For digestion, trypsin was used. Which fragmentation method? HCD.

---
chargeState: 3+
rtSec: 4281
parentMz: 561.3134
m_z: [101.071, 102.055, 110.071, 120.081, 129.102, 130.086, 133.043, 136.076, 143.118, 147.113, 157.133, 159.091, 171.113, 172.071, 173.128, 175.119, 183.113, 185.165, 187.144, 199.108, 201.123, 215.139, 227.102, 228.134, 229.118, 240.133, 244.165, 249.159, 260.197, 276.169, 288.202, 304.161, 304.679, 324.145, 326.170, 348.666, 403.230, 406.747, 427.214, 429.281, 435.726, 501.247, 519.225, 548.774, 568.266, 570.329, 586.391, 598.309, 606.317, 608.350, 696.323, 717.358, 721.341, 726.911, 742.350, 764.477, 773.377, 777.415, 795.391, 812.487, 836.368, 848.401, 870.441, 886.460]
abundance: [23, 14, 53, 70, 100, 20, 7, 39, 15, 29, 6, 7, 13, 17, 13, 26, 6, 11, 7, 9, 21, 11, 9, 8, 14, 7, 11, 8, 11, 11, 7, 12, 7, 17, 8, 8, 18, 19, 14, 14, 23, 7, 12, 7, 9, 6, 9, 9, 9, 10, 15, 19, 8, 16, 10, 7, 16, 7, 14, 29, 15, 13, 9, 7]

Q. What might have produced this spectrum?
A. {"KTQIHFDPEVVQIK": "99%"}

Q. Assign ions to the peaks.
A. 147.113 [y1]; 260.197 [y2]; 244.165 [y4^2]; 586.391 [y5]; 812.487 [y7]; 406.747 [y7^2]; 606.317 [y10^2]; 777.415 [y13^2]; 608.350 [b5]; 304.679 [b5^2]; 870.441 [b7]; 435.726 [b7^2]; 548.774 [b9^2]; 598.309 [b10^2]; 129.102 [y1-H2O]; 130.086 [y1-NH3]; 427.214 [b7-NH3^2]; 326.170 [internal PEV]; 101.071 [Q immonium]; 102.055 [E immonium]; 110.071 [H immonium]; 120.081 [F immonium]

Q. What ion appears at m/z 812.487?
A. Identity of m/z 812.487: y7 - the last 7 residues (PEVVQIK), charge 1+.

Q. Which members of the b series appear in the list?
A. b5, b7, b9 and b10.

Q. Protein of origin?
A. MAP3K12-binding inhibitory protein 1 (MBIP, Q9NS73), residues 140 to 153.